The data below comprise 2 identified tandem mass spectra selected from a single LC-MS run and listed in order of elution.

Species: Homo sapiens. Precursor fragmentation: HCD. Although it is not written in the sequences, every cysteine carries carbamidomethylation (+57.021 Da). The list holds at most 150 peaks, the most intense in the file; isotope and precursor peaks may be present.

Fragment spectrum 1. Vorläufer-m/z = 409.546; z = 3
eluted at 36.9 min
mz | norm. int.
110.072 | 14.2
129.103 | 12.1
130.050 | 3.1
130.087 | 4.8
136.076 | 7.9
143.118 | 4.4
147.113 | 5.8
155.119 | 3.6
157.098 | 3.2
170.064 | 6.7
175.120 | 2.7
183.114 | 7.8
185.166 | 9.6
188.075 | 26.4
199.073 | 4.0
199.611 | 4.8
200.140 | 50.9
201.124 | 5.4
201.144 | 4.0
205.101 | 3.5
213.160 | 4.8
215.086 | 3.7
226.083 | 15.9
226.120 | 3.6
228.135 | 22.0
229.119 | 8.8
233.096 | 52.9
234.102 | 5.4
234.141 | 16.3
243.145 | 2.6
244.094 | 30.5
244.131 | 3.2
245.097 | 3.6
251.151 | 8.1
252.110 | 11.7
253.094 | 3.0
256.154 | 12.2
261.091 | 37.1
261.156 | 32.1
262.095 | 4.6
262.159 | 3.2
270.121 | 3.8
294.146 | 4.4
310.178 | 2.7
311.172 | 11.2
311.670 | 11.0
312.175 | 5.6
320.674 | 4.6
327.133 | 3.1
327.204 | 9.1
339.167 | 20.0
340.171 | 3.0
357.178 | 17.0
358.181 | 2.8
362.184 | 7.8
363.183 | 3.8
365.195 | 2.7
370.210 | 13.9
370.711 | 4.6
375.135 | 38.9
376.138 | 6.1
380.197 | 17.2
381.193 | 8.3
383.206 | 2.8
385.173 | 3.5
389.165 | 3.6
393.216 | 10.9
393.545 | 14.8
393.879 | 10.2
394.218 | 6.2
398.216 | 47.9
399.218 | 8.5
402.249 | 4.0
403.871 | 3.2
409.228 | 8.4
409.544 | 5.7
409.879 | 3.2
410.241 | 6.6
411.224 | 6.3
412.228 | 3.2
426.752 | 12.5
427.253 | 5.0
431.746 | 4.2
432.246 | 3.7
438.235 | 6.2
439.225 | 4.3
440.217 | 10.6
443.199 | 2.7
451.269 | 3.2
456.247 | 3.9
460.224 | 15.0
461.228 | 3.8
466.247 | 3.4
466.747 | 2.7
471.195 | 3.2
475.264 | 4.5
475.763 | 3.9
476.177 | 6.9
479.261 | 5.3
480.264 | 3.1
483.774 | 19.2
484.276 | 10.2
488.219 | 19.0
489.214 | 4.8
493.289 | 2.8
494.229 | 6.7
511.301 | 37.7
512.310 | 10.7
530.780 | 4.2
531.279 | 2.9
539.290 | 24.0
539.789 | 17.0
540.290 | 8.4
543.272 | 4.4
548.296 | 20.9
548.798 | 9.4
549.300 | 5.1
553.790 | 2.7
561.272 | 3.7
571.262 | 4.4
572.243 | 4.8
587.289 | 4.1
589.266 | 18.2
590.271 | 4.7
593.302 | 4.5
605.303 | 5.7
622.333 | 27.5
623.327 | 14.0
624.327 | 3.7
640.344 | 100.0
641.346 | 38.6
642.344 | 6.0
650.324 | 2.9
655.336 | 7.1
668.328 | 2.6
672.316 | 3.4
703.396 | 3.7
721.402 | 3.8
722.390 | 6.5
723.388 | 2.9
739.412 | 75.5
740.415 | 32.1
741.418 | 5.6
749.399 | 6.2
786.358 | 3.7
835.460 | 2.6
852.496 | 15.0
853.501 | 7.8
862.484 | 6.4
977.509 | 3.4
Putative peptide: MENLVELHNK [confident]
Annotated peaks:
ion	m/z
imm H	110.072
y1-H2O	129.103
y1-NH3	130.087
y1	147.113
internal-LV-CO	185.166
y3²⁺	199.611
internal-NL-CO	200.140
internal-VE-CO	201.124
internal-NL-CO iso1	201.144
internal-LV	213.160
internal-EN-H2O	226.083
internal-NL	228.135
internal-VE	229.119
a2	233.096
a2 iso1	234.102
y2-H2O	243.145
internal-EN	244.094
y2-NH3	244.131
internal-EN iso1	245.097
internal-LH	251.151
internal-HN	252.110
y4²⁺	256.154
b2	261.091
y2	261.156
b2 iso1	262.095
y2 iso1	262.159
y5-H2O²⁺	311.670
y5²⁺	320.674
internal-NLV	327.204
internal-ENL-H2O	339.167
internal-ENL-H2O iso1	340.171
internal-ENL	357.178
internal-ENL iso1	358.181
internal-ELH-H2O	362.184
internal-LHN	365.195
y6²⁺	370.210
y6²⁺ iso1	370.711
b3	375.135
b3 iso1	376.138
internal-ELH	380.197
y3-NH3	381.193
y3	398.216
y3 iso1	399.218
precursor-NH3³⁺	403.871
precursor³⁺	409.544
precursor³⁺ iso1	409.879
y7²⁺	426.752
y7²⁺ iso1	427.253
internal-ENLV	456.247
a4	460.224
a4 iso1	461.228
b4-NH3	471.195
y8-NH3²⁺	475.264
y8-NH3²⁺ iso1	475.763
internal-VELH	479.261
internal-VELH iso1	480.264
y8²⁺	483.774
y8²⁺ iso1	484.276
b4	488.219
y4-H2O	493.289
y4	511.301
y9-H2O²⁺	539.290
y9-H2O²⁺ iso1	539.789
y9-H2O²⁺ iso2	540.290
y9²⁺	548.296
y9²⁺ iso1	548.798
y9²⁺ iso2	549.300
b5	587.289
y5-H2O	622.333
y5	640.344
y5 iso1	641.346
y5 iso2	642.344
y6-H2O	721.402
y6-NH3	722.390
y6-NH3 iso1	723.388
y6	739.412
y6 iso1	740.415
y6 iso2	741.418
y7	852.496
y7 iso1	853.501

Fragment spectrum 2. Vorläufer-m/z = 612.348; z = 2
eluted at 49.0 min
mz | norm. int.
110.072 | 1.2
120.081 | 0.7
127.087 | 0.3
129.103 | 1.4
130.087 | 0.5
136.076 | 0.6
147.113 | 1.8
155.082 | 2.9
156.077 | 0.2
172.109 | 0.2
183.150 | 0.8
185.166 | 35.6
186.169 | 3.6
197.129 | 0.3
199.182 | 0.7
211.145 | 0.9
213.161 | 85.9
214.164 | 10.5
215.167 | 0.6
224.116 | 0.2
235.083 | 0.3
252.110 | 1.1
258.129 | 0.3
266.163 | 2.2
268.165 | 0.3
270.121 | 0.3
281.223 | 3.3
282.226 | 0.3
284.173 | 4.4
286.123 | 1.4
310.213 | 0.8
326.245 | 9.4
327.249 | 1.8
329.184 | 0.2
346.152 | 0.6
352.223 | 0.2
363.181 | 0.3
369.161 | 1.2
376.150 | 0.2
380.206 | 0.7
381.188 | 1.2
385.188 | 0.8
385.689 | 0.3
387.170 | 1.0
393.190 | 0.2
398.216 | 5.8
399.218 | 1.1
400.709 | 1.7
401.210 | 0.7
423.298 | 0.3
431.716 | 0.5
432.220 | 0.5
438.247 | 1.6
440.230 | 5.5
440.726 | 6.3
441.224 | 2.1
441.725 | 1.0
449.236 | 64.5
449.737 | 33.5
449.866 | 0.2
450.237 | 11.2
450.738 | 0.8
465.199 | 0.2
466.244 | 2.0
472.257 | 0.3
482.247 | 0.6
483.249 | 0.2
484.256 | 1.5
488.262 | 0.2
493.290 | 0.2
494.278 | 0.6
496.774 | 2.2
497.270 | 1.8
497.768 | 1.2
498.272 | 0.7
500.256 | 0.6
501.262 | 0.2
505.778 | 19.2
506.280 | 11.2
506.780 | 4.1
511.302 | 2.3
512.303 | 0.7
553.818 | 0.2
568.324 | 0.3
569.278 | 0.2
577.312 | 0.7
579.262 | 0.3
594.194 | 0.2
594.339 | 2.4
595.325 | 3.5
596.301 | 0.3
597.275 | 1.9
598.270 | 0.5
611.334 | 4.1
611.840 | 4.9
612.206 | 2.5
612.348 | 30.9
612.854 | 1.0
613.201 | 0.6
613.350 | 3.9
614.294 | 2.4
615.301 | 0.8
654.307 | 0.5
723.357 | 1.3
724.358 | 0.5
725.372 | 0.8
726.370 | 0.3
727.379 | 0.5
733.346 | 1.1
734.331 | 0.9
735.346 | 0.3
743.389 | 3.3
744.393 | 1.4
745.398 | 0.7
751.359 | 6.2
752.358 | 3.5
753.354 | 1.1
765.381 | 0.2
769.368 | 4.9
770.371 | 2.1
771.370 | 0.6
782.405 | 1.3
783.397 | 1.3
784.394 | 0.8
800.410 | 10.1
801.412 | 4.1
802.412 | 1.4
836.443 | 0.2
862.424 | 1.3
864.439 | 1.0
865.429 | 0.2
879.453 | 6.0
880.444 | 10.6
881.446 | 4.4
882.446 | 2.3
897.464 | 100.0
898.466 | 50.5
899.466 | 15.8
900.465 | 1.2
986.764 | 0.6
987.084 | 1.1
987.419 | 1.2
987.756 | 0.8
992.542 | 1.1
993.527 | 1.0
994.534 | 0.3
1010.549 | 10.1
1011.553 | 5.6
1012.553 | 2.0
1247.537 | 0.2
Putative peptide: VIIPGMTLNHK at M+1 [fairly confident]
Annotated peaks:
ion	m/z
imm H	110.072
internal-PG-CO	127.087
y1-H2O	129.103
y1-NH3	130.087
y1	147.113
internal-PG	155.082
internal-IP-CO	183.150
a2	185.166
a2 iso1	186.169
internal-IP	211.145
b2	213.161
b2 iso1	214.164
b2 iso2	215.167
internal-NH-CO	224.116
internal-NH	252.110
y2-H2O	266.163
internal-IPG	268.165
y2	284.173
internal-PGM	286.123
b3	326.245
b3 iso1	327.249
internal-TLN	329.184
y3-H2O	380.206
y3-NH3	381.188
internal-PGMT	387.170
y3	398.216
y3 iso1	399.218
y7²⁺	400.709
y7²⁺ iso1	401.210
b4	423.298
y8-H2O²⁺	440.230
y8-NH3²⁺	440.726
y8-NH3²⁺ iso1	441.224
y8-NH3²⁺ iso2	441.725
y8²⁺	449.236
y8²⁺ iso1	449.737
y8²⁺ iso2	450.237
y8²⁺ iso3	450.738
internal-TLNH	466.244
y4-H2O	493.290
y4-NH3	494.278
y9-H2O²⁺	496.774
y9-H2O²⁺ iso1	497.270
y9-H2O²⁺ iso2	497.768
y9-H2O²⁺ iso3	498.272
internal-PGMTL	500.256
internal-PGMTL iso1	501.262
y9²⁺	505.778
y9²⁺ iso1	506.280
y9²⁺ iso2	506.780
y4	511.302
y4 iso1	512.303
y5-H2O	594.339
y5-NH3	595.325
internal-PGMTLN	614.294
internal-PGMTLN iso1	615.301
y6-H2O	725.372
y6-H2O iso1	726.370
y6	743.389
y6 iso1	744.393
y6 iso2	745.398
y7-H2O	782.405
y7	800.410
y7 iso1	801.412
y7 iso2	802.412
y8-H2O	879.453
y8-NH3	880.444
y8-NH3 iso1	881.446
y8-NH3 iso2	882.446
y8	897.464
y8 iso1	898.466
y8 iso2	899.466
y8 iso3	900.465
y9-H2O	992.542
y9-NH3	993.527
y9-NH3 iso1	994.534
y9	1010.549
y9 iso1	1011.553
y9 iso2	1012.553